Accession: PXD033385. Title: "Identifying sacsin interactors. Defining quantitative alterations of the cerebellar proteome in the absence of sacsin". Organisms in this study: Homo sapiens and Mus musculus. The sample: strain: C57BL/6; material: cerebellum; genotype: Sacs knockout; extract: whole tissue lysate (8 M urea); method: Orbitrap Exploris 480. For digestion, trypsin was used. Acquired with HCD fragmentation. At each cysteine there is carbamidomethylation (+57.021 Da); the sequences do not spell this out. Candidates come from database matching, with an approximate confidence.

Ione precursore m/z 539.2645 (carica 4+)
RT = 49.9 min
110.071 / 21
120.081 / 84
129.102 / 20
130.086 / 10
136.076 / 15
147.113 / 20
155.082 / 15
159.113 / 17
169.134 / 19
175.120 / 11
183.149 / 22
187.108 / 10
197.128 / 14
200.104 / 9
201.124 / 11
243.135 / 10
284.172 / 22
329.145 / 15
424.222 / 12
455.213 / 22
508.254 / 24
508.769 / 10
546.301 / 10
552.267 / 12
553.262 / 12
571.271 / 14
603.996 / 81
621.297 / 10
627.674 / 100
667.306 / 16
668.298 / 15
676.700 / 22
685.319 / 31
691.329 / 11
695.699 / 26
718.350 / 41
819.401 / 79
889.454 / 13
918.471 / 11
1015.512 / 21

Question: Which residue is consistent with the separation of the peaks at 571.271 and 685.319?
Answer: The gap is 114.048, which matches asparagine (N), residue mass 114.043.

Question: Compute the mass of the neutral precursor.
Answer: 2153.029 Da, calculated as (m/z − 1.00728) × 4.

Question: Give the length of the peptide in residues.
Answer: Residue count: 19.

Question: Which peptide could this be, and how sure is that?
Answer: QAEIENPLEDPVTGDYVHK
Probability correct: 99%
Runners-up: nothing close

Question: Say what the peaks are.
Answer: y1 (147.113), y2 (284.172), y4 (546.301), y6 (718.350), y7 (819.401), y8 (918.471), y9 (1015.512), y9^2+ (508.254), b2 (200.104), b3 (329.145), b5 (571.271), b6 (685.319), y1-H2O (129.102), y1-NH3 (130.086), y11-H2O^2+ (621.297), b4-H2O (424.222), b5-H2O (553.262), b6-H2O (667.306), b6-NH3 (668.298), internal PV-CO (169.134), internal PV (197.128), internal VT (201.124), internal EI (243.135), internal PLED (455.213), internal PLEDP (552.267), imm H (110.071), imm Y (136.076)

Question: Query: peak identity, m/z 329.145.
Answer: m/z: 329.145 | Ion: b3 | Description: the first 3 residues (QAE), charge 1+